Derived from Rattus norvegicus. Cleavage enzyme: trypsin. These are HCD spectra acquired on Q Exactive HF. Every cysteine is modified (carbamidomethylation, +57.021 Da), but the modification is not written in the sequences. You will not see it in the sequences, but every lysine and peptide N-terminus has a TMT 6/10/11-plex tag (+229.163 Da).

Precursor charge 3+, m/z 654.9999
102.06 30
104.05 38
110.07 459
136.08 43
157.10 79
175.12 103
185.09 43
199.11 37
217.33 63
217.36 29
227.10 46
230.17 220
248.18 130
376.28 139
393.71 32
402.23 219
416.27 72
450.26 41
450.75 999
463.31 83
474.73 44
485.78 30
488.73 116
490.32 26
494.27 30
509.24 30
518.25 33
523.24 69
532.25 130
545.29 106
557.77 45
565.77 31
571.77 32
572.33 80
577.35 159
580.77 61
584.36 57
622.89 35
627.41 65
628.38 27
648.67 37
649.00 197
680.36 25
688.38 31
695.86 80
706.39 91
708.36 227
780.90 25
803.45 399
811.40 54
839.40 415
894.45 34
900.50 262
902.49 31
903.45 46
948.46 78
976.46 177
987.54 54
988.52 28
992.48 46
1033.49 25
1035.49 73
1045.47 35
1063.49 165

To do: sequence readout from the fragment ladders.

For precursor m/z 654.9999 and charge 3+: neutral mass 1961.978 Da.

The y ions, taken from the C-terminus, build up from water plus a proton (19.018):
y1 376.28: +357.26 = K(+229.16)
y2 463.31: +87.03 = S
y3 577.35: +114.04 = N
y4 706.39: +129.04 = E
y5 803.45: +97.06 = P
y6 900.50: +97.05 = P
y7 987.54: +87.04 = S
From the last y ion to the whole peptide (MH+): 975.45 = residues left unassigned

We read the b series from the N-terminus, starting from a proton (1.007):
b2 545.29: +544.28 = maybe E + W, after taking off the terminal +229.16; order not shown
b3 708.36: +163.07 = Y
b4 839.40: +131.04 = M
b5 976.46: +137.06 = H
b6 1063.49: +87.03 = S

Result: [gap 544.28]YMHSPPENSK, incomplete where a mass is shown.

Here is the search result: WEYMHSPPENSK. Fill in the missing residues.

The gap of 544.28 is (+229.16)-WE, calculated 544.285.
Its calculated mass is 1961.971 Da, and the precursor gives 1961.978.

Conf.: confident
Interpreted peaks:
376.28,y1 +K
463.31,y2 +S
577.35,y3 +N
706.39,y4 +E
803.45,y5 +P
402.23,y5++
900.50,y6 +P
450.75,y6++
987.54,y7 +S
494.27,y7++
545.29,b2 +WE
708.36,b3 +Y
839.40,b4 +M
976.46,b5 +H
488.73,b5++
1063.49,b6 +S
532.25,b6++
580.77,b7++ +P
688.38,y4-H2O
393.71,y5-NH3++
1045.47,b6-H2O
523.24,b6-H2O++
571.77,b7-H2O++
680.36,a3
811.40,a4
948.46,a5
1035.49,a6
649.00,parent-H2O+++
157.10,int. SP-CO
185.09,int. SP
199.11,int. PE-CO
227.10,int. PE
102.06,Imm-E
104.05,Imm-M
110.07,Imm-H
136.08,Imm-Y
230.17,whole tag